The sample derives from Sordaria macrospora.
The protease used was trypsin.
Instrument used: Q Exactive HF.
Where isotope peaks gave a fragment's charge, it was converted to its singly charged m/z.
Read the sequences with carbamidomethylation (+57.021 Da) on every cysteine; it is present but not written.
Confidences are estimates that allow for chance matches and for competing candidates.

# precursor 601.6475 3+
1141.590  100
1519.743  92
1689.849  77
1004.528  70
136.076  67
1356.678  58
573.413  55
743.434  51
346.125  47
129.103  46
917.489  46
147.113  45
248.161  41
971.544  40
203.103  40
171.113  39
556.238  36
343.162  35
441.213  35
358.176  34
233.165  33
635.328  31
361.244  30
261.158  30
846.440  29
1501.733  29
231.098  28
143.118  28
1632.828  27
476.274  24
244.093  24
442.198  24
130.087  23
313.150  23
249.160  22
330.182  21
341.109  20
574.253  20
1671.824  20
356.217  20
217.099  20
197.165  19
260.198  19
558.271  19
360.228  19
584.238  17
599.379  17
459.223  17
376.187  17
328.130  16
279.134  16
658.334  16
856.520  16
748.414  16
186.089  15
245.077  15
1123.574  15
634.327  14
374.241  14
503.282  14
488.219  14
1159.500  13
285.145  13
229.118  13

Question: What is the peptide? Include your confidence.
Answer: LGLYSQHSAEQLDLTK (prob. 99%)

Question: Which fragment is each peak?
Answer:
ion	m/z
y1-H2O	129.103
y1-NH3	130.087
Imm-Y	136.076
a2	143.118
y1	147.113
b2	171.113
int. LD	229.118
y2	248.161
y3	361.244
y4	476.274
y11^2+	635.328
y8	917.489
y9	1004.528
y10-H2O	1123.574
y10	1141.590
y12	1356.678
y13-H2O	1501.733
y13	1519.743
y14	1632.828
y15-H2O	1671.824
y15	1689.849

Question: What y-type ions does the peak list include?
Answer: y1, y2, y3, y4, y8, y9, y10, y11, y12, y13, y14 and y15.

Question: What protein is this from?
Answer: ABC transporter domain-containing protein (SMACR_05099, A0A8S8ZWU8), residues 459 to 474.

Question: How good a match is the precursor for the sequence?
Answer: With a calculated m/z of 601.6476, the error comes to -0.2 ppm.

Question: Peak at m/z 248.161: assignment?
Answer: What appears at m/z 248.161 is y2, namely the last 2 residues (TK), charge 1+.